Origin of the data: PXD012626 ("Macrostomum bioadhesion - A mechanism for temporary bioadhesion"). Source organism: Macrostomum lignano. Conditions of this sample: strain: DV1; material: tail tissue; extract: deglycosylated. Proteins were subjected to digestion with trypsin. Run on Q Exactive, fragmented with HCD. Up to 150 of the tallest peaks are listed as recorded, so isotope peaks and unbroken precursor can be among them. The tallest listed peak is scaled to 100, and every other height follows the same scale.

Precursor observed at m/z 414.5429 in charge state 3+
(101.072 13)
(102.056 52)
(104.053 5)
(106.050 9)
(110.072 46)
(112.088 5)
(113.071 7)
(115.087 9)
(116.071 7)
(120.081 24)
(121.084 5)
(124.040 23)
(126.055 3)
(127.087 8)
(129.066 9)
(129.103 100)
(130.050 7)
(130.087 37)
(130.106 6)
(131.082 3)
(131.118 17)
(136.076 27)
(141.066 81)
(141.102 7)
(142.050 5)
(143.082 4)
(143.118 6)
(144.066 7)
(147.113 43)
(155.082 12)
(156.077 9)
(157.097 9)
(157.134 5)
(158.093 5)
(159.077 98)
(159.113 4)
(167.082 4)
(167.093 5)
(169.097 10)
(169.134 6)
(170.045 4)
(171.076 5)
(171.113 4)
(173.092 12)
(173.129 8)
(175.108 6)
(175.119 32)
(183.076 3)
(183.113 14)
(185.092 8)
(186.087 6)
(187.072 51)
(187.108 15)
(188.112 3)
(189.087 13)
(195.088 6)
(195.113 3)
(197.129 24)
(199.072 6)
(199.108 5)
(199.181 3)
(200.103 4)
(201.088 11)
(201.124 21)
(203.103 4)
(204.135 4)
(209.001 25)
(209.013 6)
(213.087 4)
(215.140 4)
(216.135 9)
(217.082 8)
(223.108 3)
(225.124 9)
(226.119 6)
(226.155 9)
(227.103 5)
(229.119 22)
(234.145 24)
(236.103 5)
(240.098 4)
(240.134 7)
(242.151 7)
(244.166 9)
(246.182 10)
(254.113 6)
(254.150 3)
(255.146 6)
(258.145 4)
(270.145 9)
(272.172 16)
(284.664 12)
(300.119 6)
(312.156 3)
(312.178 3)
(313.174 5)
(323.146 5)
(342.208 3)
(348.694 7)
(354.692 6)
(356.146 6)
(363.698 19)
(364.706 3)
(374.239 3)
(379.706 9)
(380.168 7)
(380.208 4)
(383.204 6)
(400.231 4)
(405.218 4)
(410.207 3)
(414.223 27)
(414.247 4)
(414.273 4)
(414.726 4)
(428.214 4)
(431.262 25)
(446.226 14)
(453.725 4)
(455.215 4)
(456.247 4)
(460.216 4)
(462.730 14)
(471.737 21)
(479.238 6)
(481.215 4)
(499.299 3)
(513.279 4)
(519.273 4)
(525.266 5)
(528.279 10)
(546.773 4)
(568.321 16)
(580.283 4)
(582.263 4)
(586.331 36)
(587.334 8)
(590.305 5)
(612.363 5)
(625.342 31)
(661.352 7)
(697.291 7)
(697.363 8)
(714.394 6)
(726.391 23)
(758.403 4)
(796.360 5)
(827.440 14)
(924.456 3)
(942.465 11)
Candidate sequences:
#1 GELDTTGHGQVK [confident]
Monoisotopic mass: 1240.6048 Da | Precursor mass error: +1.7 ppm | Backbone bonds with an ion: 10 of 11 | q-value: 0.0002 | Precursor neutral mass: 1240.607 Da
Ions assigned: 101.07 is immonium Q | 102.06 is immonium E | 110.07 is immonium H | 129.10 is y1-H2O+ | 130.09 is y1-NH3+ | 130.11 is y1-H2O+ 13C | 147.11 is y1+ | 159.08 is a2+ | 187.07 is b2+ | 216.14 is y4++ | 246.18 is y2+ | 284.66 is y5++ | 313.17 is y6++ | 323.15 is internal-HGQ | 354.69 is y7-H2O++ | 363.70 is y7++ | 374.24 is y3+ | 380.17 is internal-GHGQ | 405.22 is y8-H2O++ | 431.26 is y4+ | 462.73 is y9-H2O++ | 471.74 is y9++ | 519.27 is y10-H2O++ | 528.28 is y10++ | 568.32 is y5+ | 625.34 is y6+ | 726.39 is y7+ | 827.44 is y8+ | 924.46 is y9-H2O+ | 942.47 is y9+